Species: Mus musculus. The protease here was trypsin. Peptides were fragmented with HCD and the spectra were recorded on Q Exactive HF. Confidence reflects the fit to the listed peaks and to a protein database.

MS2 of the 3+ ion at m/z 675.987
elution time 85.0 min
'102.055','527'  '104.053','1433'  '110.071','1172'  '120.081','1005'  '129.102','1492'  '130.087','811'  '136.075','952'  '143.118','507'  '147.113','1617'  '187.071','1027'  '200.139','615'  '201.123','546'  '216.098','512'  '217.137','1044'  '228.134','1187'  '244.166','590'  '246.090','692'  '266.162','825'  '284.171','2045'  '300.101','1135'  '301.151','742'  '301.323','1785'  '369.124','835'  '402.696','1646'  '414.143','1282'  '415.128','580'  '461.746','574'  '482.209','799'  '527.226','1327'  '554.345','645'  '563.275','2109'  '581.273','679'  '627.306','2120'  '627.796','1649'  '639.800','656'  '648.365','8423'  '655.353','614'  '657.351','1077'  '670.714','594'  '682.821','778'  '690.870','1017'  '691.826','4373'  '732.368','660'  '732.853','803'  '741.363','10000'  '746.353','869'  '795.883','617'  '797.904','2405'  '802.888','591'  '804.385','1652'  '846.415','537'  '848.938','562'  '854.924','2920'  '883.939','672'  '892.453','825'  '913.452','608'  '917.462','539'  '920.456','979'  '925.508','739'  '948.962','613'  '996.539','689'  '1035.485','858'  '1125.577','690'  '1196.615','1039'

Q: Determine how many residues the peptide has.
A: Length: 18 residues.

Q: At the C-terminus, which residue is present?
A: That is lysine (K).

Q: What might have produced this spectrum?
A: EGMNIVEAMERFGSRN[Deamidated]GK
Assignment confidence: very likely

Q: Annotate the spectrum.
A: 102.06 is a1, 104.05 is imm M, 120.08 is imm F, 129.10 is y1-H2O, 130.09 is y1-NH3, 147.11 is y1, 187.07 is b2, 200.14 is int NI-CO, 228.13 is int NI, 246.09 is int MN, 300.10 is b3-H2O, 301.15 is y3-H2O, 414.14 is b4-H2O, 415.13 is b4-NH3, 461.75 is y8 2+, 527.23 is b5-H2O, 627.31 is y11 2+, 682.82 is y12-H2O 2+, 691.83 is y12 2+, 732.85 is y13-NH3 2+, 741.36 is y13 2+, 797.90 is y14 2+, 846.42 is y15-NH3 2+, 854.92 is y15 2+, 948.96 is y17 2+